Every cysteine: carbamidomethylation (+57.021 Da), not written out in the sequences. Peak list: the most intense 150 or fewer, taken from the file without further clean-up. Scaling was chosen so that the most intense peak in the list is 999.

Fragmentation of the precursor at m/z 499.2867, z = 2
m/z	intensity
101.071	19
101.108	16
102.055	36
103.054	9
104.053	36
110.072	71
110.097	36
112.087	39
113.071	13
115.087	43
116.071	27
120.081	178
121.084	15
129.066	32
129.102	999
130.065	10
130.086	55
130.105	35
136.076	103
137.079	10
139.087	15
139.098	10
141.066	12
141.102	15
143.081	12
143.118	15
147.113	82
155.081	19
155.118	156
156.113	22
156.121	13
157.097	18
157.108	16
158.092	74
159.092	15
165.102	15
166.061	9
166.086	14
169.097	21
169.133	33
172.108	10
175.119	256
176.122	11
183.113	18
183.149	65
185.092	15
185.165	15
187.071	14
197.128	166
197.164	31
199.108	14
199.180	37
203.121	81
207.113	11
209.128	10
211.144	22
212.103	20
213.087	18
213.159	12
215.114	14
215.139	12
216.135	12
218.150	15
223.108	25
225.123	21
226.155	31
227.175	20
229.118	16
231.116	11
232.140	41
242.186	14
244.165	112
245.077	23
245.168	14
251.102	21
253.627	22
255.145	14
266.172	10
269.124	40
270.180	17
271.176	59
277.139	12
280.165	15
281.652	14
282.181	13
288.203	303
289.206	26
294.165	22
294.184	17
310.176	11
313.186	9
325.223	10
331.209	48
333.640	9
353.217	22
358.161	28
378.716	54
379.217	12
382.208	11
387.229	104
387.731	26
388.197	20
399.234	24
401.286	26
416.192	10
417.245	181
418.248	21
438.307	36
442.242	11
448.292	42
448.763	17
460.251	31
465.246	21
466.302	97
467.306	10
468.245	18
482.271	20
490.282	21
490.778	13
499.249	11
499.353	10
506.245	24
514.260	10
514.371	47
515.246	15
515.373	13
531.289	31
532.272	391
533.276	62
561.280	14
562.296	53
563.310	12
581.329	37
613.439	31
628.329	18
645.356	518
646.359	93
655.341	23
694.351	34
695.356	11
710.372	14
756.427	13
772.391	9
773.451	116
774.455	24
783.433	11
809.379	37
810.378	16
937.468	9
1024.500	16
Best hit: (pyro)-QIKIDEIR
Conf.: 60%
Alternatives: (pyro)-QKIIDEIR, 10%
Marked peaks under the best match: 645.356 y5, 532.272 y4, 288.203 y2, 175.119 y1, 417.245 y3, 197.128 a2, 773.451 y6, 387.229 y6^2+, 466.302 b4, 646.359 y5 iso1, 158.092 y1-17, 533.276 y4 iso1, 271.176 y2-17, 378.716 y6-17^2+, 448.292 b4-18, 112.087 imm. R-17, 581.329 b5, 102.055 imm. E, 438.307 a4, 358.161 int(IDE), 289.206 y2 iso1, 387.731 y6^2+ iso1, 774.455 y6 iso1, 399.234 y3-18, 245.077 int(DE), 353.217 b3, 490.282 p-18^2+, 225.123 b2, 418.248 y3 iso1, 101.071 imm. Q, 628.329 y5-17, 101.108 imm. K, 157.108 y1-18, 229.118 int(ID), 515.246 y4-17, 242.186 int(IK), 710.372 b6, 756.427 y6-17, 379.217 y6-17^2+ iso1, 176.122 y1 iso1, 207.113 b2-18, 467.306 b4 iso1, 514.260 y4-18, 325.223 a3

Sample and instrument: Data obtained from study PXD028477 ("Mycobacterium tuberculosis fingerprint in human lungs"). Organisms in this study: Homo sapiens and Mycobacterium tuberculosis H37Rv. Proof-of-concept study testing whether pulmonary tuberculosis can be diagnosed from exhaled breath condensate (EBC) by detecting Mycobacterium tuberculosis lipids, lipoarabinomannan and proteins. Label-free proteomics compared individual EBCs from smear-positive adult TB patients and culture- or smear-positive children with healthy adults, healthy children and adults with bacterial pneumonia, and followed some children during anti-TB treatment. Experimental condition: material: exhaled breath condensate; extract: total protein, trypsin digest. The protein sample was treated with trypsin for digestion. Spectrometer: Q Exactive HF-X.